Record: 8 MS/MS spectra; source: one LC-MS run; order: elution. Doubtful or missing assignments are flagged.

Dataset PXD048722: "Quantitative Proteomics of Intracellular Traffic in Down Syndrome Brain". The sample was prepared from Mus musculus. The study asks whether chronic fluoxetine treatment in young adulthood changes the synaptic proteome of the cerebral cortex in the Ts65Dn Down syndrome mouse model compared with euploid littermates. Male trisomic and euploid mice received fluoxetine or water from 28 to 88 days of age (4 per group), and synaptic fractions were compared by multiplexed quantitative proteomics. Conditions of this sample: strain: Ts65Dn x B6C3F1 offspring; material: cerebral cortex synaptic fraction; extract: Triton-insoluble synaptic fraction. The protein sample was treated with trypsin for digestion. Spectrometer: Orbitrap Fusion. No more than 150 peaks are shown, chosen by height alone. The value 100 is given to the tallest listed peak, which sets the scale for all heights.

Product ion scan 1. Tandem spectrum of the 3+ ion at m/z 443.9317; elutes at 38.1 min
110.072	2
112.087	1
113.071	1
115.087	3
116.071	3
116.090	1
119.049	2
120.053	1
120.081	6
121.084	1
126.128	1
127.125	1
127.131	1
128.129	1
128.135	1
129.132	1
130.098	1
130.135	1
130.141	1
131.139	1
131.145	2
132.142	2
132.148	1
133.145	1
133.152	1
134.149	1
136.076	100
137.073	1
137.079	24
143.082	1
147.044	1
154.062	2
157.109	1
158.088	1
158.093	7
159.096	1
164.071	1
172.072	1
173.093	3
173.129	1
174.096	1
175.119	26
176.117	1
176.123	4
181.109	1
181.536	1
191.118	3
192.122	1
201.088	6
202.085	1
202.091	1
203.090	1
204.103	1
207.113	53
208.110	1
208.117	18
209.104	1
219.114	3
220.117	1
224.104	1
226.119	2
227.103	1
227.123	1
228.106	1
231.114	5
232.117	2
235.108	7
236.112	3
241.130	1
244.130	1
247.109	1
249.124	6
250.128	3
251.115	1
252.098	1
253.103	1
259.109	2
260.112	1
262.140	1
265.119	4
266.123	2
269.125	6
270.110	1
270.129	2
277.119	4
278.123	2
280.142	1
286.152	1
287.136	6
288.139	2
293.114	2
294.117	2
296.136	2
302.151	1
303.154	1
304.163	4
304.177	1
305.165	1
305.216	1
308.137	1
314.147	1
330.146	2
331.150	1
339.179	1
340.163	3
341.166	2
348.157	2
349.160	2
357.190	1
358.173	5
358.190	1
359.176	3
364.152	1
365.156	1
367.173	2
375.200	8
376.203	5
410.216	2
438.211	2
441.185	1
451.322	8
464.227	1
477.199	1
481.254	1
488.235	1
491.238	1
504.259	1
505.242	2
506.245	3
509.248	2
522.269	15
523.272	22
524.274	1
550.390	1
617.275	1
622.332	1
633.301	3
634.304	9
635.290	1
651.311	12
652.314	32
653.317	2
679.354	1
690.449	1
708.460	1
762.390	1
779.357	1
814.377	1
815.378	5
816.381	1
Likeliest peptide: AASAHAIGTVK(tmtpro) [uncertain]
Annotated peaks: 110.072 imm. H, 115.087 a2, 116.090 a2 isotope, 126.128 reporter ion, 127.125 reporter ion, 127.131 reporter ion, 128.129 reporter ion, 128.135 reporter ion, 129.132 reporter ion, 130.135 reporter ion, 130.141 reporter ion, 131.139 reporter ion, 131.145 reporter ion, 132.142 reporter ion, 132.148 reporter ion, 133.145 reporter ion, 133.152 reporter ion, 134.149 reporter ion, 143.082 b2, 305.216 whole tag, 410.216 a5, 438.211 b5, 451.322 y1, 481.254 a6, 491.238 b6-H2O, 509.248 b6, 550.390 y2, 622.332 b7, 679.354 b8, 690.449 y4-H2O, 708.460 y4, 762.390 b9-H2O

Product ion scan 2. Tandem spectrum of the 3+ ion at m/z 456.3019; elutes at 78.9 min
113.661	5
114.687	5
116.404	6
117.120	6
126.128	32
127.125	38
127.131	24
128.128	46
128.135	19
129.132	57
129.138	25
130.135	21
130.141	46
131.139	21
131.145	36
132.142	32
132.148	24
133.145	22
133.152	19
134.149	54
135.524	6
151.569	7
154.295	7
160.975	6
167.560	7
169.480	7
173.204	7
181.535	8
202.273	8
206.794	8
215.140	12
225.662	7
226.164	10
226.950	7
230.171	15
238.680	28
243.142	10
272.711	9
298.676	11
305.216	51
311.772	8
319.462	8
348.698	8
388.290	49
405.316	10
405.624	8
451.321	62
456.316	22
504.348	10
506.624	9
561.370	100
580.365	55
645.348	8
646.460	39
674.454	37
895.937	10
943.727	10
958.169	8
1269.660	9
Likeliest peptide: K(tmtpro)AGLLEK(tmtpro) [favoured]
Annotated peaks: 126.128 reporter ion, 127.125 reporter ion, 127.131 reporter ion, 128.128 reporter ion, 128.135 reporter ion, 129.132 reporter ion, 129.138 reporter ion, 130.135 reporter ion, 130.141 reporter ion, 131.139 reporter ion, 131.145 reporter ion, 132.142 reporter ion, 132.148 reporter ion, 133.145 reporter ion, 133.152 reporter ion, 134.149 reporter ion, 226.164 y1^2, 305.216 whole tag, 405.316 a1, 451.321 y1, 504.348 b2, 561.370 b3, 580.365 y2, 646.460 a4, 674.454 b4

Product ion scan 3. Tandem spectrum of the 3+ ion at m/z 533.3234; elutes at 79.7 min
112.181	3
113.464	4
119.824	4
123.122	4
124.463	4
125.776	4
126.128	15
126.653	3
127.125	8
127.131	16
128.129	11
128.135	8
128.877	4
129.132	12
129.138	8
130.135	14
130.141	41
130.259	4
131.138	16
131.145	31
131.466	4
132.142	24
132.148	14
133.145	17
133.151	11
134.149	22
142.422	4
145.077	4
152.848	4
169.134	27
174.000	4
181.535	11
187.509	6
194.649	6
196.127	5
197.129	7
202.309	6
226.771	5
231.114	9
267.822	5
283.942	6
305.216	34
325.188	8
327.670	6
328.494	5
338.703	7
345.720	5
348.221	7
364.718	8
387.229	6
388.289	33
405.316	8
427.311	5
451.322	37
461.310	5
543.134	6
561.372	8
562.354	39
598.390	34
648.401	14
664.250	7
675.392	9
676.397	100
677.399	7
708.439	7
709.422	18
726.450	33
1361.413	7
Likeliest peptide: K(tmtpro)ENPVQFK(tmtpro) [probable]
Taxon: Mus musculus
Annotated peaks: 126.128 reporter ion, 127.125 reporter ion, 127.131 reporter ion, 128.129 reporter ion, 128.135 reporter ion, 129.132 reporter ion, 129.138 reporter ion, 130.135 reporter ion, 130.141 reporter ion, 131.138 reporter ion, 131.145 reporter ion, 132.142 reporter ion, 132.148 reporter ion, 133.145 reporter ion, 133.151 reporter ion, 134.149 reporter ion, 169.134 int PV-CO, 197.129 int PV, 305.216 whole tag, 325.188 int PVQ, 338.703 b3^2, 387.229 b4^2, 405.316 a1, 451.322 y1, 562.354 b2, 598.390 y2, 648.401 a3, 676.397 b3, 677.399 b3 isotope, 708.439 y3-H2O, 709.422 y3-NH3, 726.450 y3

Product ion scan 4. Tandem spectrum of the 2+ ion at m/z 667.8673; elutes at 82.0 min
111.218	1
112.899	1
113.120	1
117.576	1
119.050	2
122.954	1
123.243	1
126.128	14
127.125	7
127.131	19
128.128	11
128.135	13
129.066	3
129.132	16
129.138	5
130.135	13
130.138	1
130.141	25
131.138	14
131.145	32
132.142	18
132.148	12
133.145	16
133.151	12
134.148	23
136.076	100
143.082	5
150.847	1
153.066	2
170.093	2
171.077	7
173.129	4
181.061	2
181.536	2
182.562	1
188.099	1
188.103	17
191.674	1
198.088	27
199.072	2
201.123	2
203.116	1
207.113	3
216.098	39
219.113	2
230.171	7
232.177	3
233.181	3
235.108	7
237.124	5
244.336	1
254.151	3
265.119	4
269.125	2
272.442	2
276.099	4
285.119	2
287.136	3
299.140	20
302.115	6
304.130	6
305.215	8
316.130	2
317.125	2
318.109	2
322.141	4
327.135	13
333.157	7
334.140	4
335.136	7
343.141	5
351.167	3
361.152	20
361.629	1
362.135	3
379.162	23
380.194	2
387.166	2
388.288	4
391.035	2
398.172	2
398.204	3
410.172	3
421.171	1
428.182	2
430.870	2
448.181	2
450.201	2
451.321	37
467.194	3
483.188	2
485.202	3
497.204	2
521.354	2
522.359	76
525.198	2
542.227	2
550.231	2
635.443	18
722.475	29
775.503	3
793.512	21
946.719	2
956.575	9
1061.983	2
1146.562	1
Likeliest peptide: NTYYASIAK(tmtpro) [secure]
Taxon: Mus musculus
Annotated peaks: 126.128 reporter ion, 127.125 reporter ion, 127.131 reporter ion, 128.128 reporter ion, 128.135 reporter ion, 129.132 reporter ion, 129.138 reporter ion, 130.135 reporter ion, 130.138 reporter ion, 130.141 reporter ion, 131.138 reporter ion, 131.145 reporter ion, 132.142 reporter ion, 132.148 reporter ion, 133.145 reporter ion, 133.151 reporter ion, 134.148 reporter ion, 136.076 imm. Y, 173.129 int SI-CO, 188.103 a2, 198.088 b2-H2O, 199.072 b2-NH3, 201.123 int SI, 207.113 int YA-CO, 216.098 b2, 235.108 int YA, 237.124 int TY-CO, 265.119 int TY, 299.140 int YY-CO, 304.130 int YAS-H2O, 305.215 whole tag, 322.141 int YAS, 327.135 int YY, 351.167 a3, 361.152 b3-H2O, 362.135 b3-NH3, 379.162 b3, 398.172 int YYA, 410.172 int TYY-H2O, 428.182 int TYY, 451.321 y1, 485.202 int YYAS, 522.359 y2, 525.198 b4-NH3, 542.227 b4, 635.443 y3, 722.475 y4, 775.503 y5-H2O, 793.512 y5, 956.575 y6

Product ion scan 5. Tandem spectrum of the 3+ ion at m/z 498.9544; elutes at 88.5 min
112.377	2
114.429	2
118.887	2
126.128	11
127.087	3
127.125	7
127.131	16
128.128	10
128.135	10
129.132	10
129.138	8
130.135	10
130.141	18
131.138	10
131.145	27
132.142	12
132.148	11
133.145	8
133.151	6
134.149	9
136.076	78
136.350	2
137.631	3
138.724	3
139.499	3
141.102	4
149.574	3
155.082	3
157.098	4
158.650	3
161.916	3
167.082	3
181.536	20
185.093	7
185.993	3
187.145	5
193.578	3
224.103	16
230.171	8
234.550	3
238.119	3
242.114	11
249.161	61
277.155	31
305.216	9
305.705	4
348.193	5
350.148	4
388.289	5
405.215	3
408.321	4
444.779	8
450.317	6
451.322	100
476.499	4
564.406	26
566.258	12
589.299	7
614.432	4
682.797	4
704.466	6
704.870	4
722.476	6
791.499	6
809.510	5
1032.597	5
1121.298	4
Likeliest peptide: YLAPSGPSGTLK(tmtpro) [secure]
Taxon: Mus musculus
Annotated peaks: 126.128 reporter ion, 127.087 int GP-CO, 127.125 reporter ion, 127.131 reporter ion, 128.128 reporter ion, 128.135 reporter ion, 129.132 reporter ion, 129.138 reporter ion, 130.135 reporter ion, 130.141 reporter ion, 131.138 reporter ion, 131.145 reporter ion, 132.142 reporter ion, 132.148 reporter ion, 133.145 reporter ion, 133.151 reporter ion, 134.149 reporter ion, 136.076 imm. Y, 155.082 int GP, 157.098 int PS-CO, 167.082 int PS-H2O, 185.093 int PS, 224.103 int PSG-H2O, 242.114 int PSG, 249.161 a2, 277.155 b2, 305.216 whole tag, 348.193 b3, 444.779 y6-H2O^2, 451.322 y1, 564.406 y2, 589.299 b6, 704.466 y4-H2O, 722.476 y4, 791.499 y5-H2O, 809.510 y5, 1032.597 y8-H2O

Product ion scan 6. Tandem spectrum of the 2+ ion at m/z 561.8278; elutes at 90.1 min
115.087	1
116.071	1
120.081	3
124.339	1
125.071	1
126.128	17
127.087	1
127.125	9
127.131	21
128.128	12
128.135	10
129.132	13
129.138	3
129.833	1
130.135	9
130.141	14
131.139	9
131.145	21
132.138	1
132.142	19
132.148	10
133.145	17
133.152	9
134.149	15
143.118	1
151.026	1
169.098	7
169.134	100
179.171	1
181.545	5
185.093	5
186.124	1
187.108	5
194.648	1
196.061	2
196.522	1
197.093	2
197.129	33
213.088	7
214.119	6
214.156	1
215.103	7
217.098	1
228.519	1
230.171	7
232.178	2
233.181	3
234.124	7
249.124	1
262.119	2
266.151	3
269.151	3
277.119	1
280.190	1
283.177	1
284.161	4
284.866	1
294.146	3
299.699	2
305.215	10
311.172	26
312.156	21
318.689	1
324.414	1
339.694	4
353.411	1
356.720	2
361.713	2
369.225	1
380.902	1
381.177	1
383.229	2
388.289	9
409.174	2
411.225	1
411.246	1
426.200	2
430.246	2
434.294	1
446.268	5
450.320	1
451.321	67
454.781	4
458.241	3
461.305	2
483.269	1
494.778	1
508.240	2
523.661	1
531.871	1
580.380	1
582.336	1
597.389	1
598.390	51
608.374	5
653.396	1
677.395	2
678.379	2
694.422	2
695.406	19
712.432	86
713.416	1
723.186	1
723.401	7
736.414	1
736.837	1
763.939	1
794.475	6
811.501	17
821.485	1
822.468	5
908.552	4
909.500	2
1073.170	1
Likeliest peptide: VDPVNFK(tmtpro) [secure]
Annotated peaks: 120.081 imm. F, 126.128 reporter ion, 127.125 reporter ion, 127.131 reporter ion, 128.128 reporter ion, 128.135 reporter ion, 129.132 reporter ion, 129.138 reporter ion, 130.135 reporter ion, 130.141 reporter ion, 131.139 reporter ion, 131.145 reporter ion, 132.138 reporter ion, 132.142 reporter ion, 132.148 reporter ion, 133.145 reporter ion, 133.152 reporter ion, 134.149 reporter ion, 169.134 int PV-CO, 185.093 int DP-CO, 186.124 int VN-CO, 187.108 a2, 197.093 b2-H2O, 197.129 int PV, 213.088 int DP, 214.119 int VN, 215.103 b2, 234.124 int NF-CO, 262.119 int NF, 284.161 a3, 294.146 b3-H2O, 305.215 whole tag, 311.172 int PVN, 312.156 b3, 383.229 a4, 411.225 b4, 426.200 int DPVN, 434.294 y1-NH3, 446.268 y5-NH3^2, 451.321 y1, 454.781 y5^2, 458.241 int PVNF, 508.240 b5-NH3, 580.380 y2-H2O, 598.390 y2, 694.422 y3-H2O, 695.406 y3-NH3, 712.432 y3, 794.475 y4-NH3, 811.501 y4, 908.552 y5

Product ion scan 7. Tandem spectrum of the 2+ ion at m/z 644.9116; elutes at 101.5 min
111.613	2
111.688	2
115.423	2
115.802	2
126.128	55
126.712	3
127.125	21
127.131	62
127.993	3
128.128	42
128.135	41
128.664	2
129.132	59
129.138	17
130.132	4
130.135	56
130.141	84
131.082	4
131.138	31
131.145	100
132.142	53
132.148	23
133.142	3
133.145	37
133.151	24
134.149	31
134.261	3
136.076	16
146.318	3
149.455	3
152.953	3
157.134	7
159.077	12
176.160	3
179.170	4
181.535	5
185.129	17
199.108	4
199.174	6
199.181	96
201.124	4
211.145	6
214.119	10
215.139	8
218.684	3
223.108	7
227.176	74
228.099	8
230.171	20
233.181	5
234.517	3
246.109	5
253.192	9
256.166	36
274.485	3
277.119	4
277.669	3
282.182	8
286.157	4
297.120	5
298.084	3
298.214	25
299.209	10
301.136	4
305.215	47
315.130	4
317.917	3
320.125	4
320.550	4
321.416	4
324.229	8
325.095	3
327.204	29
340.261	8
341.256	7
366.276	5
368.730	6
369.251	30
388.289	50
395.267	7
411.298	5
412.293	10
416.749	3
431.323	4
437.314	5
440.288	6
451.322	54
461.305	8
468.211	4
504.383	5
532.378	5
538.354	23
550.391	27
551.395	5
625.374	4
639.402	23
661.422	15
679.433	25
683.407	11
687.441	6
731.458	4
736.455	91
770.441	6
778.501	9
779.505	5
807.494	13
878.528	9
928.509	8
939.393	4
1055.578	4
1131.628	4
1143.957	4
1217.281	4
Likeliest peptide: ILLAAAPTSK(tmtpro) [secure]
Annotated peaks: 126.128 reporter ion, 127.125 reporter ion, 127.131 reporter ion, 128.128 reporter ion, 128.135 reporter ion, 129.132 reporter ion, 129.138 reporter ion, 130.132 reporter ion, 130.135 reporter ion, 130.141 reporter ion, 131.138 reporter ion, 131.145 reporter ion, 132.142 reporter ion, 132.148 reporter ion, 133.142 reporter ion, 133.145 reporter ion, 133.151 reporter ion, 134.149 reporter ion, 199.181 a2, 214.119 int AAA, 227.176 b2, 256.166 int LAA, 298.214 int LLA, 305.215 whole tag, 327.204 int LAAA, 340.261 b3, 369.251 int LLAA, 411.298 b4, 451.322 y1, 538.354 y2, 639.402 y3, 736.455 y4, 807.494 y5, 878.528 y6

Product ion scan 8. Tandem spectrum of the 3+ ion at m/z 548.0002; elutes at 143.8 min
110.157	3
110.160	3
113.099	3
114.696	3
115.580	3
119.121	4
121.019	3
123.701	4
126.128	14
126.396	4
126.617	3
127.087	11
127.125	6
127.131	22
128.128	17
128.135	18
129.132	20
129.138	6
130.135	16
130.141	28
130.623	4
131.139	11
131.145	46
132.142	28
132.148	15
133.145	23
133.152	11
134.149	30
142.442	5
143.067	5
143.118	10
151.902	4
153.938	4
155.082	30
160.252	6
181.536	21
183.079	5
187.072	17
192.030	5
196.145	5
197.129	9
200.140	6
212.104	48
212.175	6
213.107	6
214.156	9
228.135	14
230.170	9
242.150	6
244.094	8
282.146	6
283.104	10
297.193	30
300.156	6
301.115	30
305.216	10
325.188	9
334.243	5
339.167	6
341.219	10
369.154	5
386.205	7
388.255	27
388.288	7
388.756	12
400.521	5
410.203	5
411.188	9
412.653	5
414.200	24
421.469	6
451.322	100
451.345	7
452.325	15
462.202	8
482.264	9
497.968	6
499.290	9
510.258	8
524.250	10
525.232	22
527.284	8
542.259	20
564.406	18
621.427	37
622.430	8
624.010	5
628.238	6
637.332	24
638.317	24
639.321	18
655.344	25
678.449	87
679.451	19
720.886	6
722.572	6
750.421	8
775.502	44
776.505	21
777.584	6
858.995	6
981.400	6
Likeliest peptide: QIGENLIVPGGIK(tmtpro) [secure]
Taxon: Mus musculus
Annotated peaks: 126.128 reporter ion, 127.087 int PG-CO, 127.125 reporter ion, 127.131 reporter ion, 128.128 reporter ion, 128.135 reporter ion, 129.132 reporter ion, 129.138 reporter ion, 130.135 reporter ion, 130.141 reporter ion, 131.139 reporter ion, 131.145 reporter ion, 132.142 reporter ion, 132.148 reporter ion, 133.145 reporter ion, 133.152 reporter ion, 134.149 reporter ion, 155.082 int PG, 187.072 int GE, 197.129 int VP, 200.140 int NL-CO, 212.104 int PGG, 213.107 int PGG isotope, 214.156 a2, 228.135 int NL, 242.150 b2, 244.094 int EN, 282.146 b3-NH3, 283.104 int GEN-H2O, 300.156 int IGE, 301.115 int GEN, 305.216 whole tag, 325.188 int PGGI, 341.219 int NLI, 388.255 y5^2, 388.756 y5^2 isotope, 410.203 b4-H2O, 411.188 b4-NH3, 414.200 int IGEN, 451.322 y1, 452.325 y1 isotope, 524.250 b5-H2O, 525.232 b5-NH3, 542.259 b5, 564.406 y2, 621.427 y3, 622.430 y3 isotope, 637.332 b6-H2O, 638.317 b6-NH3, 639.321 b6-NH3 isotope, 655.344 b6, 678.449 y4, 679.451 y4 isotope, 750.421 b7-H2O, 775.502 y5, 776.505 y5 isotope